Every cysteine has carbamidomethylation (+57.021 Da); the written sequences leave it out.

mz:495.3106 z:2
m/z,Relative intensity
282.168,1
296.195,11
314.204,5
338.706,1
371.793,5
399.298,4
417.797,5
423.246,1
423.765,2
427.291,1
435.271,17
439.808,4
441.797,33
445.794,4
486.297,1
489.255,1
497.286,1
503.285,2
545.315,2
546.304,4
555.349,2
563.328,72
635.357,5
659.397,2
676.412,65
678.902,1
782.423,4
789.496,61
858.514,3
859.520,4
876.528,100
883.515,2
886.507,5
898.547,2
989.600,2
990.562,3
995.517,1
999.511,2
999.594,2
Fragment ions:
ion	m/z
y3 +IFR	435.271
y4 +Q	563.328
y4²⁺	282.168
y5 +I	676.412
y5²⁺	338.706
y6 +L	789.496
y7 +S	876.528
b3 +ISL	314.204
b4 +I	427.291
b5 +Q	555.349
y4-H2O	545.315
y4-NH3	546.304
y7-H2O	858.514
b3-H2O	296.195
a4	399.298
Top candidate: ISLIQIFR
Confidence: 0.99
Calculated monoisotopic mass: 988.6070 Da
Precursor error: -0.3 ppm
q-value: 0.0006
Precursor neutral mass: 988.607 Da

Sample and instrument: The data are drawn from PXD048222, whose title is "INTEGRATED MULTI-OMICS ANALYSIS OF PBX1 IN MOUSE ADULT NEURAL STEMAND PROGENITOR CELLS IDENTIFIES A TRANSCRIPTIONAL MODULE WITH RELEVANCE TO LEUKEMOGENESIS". The sample derives from Mus musculus. The peptides result from digestion with trypsin. The instrument was timsTOF Pro 2. The software merged each recognised isotope cluster into one peak at charge 1.